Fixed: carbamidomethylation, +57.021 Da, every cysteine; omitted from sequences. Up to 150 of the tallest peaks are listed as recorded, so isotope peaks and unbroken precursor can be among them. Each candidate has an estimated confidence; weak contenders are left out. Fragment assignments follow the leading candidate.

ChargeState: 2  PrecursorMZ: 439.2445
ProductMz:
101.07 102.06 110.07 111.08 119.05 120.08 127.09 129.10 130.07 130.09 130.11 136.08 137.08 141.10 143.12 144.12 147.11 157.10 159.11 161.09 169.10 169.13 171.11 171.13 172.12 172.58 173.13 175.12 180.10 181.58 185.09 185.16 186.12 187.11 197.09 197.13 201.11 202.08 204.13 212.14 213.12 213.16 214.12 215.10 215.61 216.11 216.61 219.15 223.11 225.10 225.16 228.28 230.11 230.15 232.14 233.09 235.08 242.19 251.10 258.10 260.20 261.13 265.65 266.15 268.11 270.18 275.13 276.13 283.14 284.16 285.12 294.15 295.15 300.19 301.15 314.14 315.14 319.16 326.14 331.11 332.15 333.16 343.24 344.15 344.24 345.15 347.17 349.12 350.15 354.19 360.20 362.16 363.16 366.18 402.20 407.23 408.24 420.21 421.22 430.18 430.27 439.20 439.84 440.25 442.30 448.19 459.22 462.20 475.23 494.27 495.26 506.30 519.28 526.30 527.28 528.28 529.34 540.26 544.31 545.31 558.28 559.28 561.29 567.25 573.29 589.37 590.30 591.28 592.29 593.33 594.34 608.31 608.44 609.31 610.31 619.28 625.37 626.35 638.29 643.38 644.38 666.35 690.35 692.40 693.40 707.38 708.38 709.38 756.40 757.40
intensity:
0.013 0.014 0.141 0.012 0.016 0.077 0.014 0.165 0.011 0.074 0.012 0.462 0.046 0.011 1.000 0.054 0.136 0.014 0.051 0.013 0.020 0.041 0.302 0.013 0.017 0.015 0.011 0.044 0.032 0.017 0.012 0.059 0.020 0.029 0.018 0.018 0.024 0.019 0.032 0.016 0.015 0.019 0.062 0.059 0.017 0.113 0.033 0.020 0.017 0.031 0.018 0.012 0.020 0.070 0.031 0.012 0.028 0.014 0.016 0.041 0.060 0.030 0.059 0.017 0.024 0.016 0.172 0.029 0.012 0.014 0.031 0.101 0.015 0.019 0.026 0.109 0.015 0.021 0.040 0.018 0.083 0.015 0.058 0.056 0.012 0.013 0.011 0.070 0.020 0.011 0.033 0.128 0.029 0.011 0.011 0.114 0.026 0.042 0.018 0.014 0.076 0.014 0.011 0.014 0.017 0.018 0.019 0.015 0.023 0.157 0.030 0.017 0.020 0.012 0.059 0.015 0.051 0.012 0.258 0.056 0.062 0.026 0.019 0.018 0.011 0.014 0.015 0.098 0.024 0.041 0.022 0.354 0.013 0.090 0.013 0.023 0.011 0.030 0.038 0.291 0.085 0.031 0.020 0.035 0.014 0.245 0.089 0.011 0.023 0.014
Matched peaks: a2 (143.12), y5 (608.31), b2 (171.11), y6-CH4SO (643.38), y5-CH4SO (544.31), y6 (707.38), y1-H2O (129.10), y4 (494.27), y1 (147.11), y3 (407.23), y5-NH3 (591.28), y5 M+1 (609.31), y6 M+1 (708.38), y6-CH4SO M+1 (644.38), y4-CH4SO (430.27), y1-NH3 (130.09), internal-NSM[Oxidation] (349.12), y2 (260.20), y3-CH4SO (343.24), y5-CH4SO M+1 (545.31), a2 M+1 (144.12), internal-VNS (301.15), y3 M+1 (408.24), y5-NH3 M+1 (592.29), y6-NH3 (690.35), internal-VNSM[Oxidation] (448.19), internal-NSM[Oxidation]-H2O (331.11), b2 M+1 (172.12), b3 (270.18), y5-H2O (590.30), internal-NSM[Oxidation]L (462.20), a3 (242.19), y1-H2O M+1 (130.11), y3-CH4SO M+1 (344.24), y6 M+2 (709.38), y6 2+ (354.19)
Candidates:
1. GLVNSM[Oxidation]LK (very high)
Mods: oxidation on M6
Formula: C37H68N10O12S
Mass error: +0.6 ppm
Intensity explained: 51%
Cleavages seen: 6 of 7
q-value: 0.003
Protein's organism: Bombyx mori
Probable co-eluting peptide: HHSPVYSVIM[Oxidation]K/3 at m/z 438.56, with b2 (275.13), y2 (294.15), b3 (362.16), y4 (506.30), b5 (558.28), y5 (593.33), y6 (756.40)

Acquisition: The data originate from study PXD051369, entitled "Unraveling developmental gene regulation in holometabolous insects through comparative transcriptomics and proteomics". Organism: Bombyx mori. Recorded for this sample: material: whole animal; time: egg, freshly laid (white); stage: egg. Cleaved with trypsin. The spectra come from Orbitrap Exploris 480, and fragmentation was by HCD.